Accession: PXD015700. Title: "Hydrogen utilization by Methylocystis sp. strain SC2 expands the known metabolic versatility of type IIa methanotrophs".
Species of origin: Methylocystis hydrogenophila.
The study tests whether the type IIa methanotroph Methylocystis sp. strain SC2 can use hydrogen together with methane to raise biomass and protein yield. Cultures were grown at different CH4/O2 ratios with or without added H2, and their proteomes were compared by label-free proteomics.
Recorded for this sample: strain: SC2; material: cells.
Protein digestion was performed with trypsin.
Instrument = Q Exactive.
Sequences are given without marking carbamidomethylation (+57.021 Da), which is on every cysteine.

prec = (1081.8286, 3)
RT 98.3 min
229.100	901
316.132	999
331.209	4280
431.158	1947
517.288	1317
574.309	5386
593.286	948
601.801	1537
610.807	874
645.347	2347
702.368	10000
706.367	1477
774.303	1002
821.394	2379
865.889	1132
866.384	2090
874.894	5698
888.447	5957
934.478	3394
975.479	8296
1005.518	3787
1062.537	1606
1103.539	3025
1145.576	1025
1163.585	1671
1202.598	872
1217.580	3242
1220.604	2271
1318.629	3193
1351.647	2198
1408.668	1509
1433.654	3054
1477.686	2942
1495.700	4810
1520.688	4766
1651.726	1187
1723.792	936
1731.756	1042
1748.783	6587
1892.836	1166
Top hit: TPWAHLDIAGTGMGSPMSDTNQSWGAGWGVR, very high
Modified residues: none | Elemental formula: C141H207N41O44S2 | Theoretical neutral mass: 3242.4662 Da | Intensity explained: 99% | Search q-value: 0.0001
Ions assigned:
y_3+: 331.209
y_4+: 517.288
y_5+: 574.309
y_6+: 645.347
y_7+: 702.368
y_8+: 888.447
y_9+: 975.479
y_10+: 1103.539
y_11+: 1217.580
y_12+: 1318.629
y_13+: 1433.654
y_14+: 1520.688
y_15+: 1651.726
y_16+: 1748.783
y_16++: 874.894
y_18+: 1892.836
b_5+: 593.286
b_6+: 706.367
b_7+: 821.394
b_8+: 934.478
b_9+: 1005.518
b_10+: 1062.537
b_11+: 1163.585
b_12+: 1220.604
b_12++: 610.807
b_13+: 1351.647
b_14+: 1408.668
b_15+: 1495.700
b_17+: 1723.792
y_16-NH3+: 1731.756
y_16-H2O++: 865.889
y_16-NH3++: 866.384
b_11-H2O+: 1145.576
b_12-H2O+: 1202.598
b_12-H2O++: 601.801
b_15-H2O+: 1477.686
int. PM: 229.100
int. SPM: 316.132
int. PMSD: 431.158